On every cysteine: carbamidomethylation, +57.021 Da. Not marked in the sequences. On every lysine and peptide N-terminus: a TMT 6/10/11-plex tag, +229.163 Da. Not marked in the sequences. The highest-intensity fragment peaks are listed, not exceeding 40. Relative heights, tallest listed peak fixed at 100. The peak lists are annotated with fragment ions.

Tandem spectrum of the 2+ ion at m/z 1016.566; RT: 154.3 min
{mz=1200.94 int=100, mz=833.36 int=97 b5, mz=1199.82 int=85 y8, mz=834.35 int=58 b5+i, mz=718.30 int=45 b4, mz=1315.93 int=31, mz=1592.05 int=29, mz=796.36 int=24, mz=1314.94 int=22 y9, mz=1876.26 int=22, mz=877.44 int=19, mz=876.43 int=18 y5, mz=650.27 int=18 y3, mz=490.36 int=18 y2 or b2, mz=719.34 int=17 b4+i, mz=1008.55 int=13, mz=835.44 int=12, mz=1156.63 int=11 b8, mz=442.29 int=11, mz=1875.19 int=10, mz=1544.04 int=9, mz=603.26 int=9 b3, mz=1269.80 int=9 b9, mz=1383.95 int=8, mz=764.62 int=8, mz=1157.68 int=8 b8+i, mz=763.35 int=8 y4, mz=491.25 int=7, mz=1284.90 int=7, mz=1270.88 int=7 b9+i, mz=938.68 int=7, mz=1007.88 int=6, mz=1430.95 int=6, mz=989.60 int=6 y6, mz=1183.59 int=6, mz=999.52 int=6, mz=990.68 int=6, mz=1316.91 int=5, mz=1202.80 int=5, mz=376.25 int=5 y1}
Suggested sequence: MELDDPLILLCNK (0.99)
Mods: only the fixed ones
Calculated mass: 2031.1150 Da
Intensity explained: 55%
Source protein: Chaperonin 60 (PAPYR_10635, B0F464)
Neutral mass: 2031.117 Da
Order not shown by the fragments: M1-L3, P6-L7, C11-N12

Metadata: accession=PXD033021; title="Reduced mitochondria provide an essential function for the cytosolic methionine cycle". The sample was prepared from Paratrimastix pyriformis. Sample conditions: material: cells; tmt channels: differential centrifugation subcellular fractions (LOPIT). For digestion, trypsin was used. Note that the data were acquired on Orbitrap Fusion with CID fragmentation. MS2 resolution: low (0.5 m/z tolerance).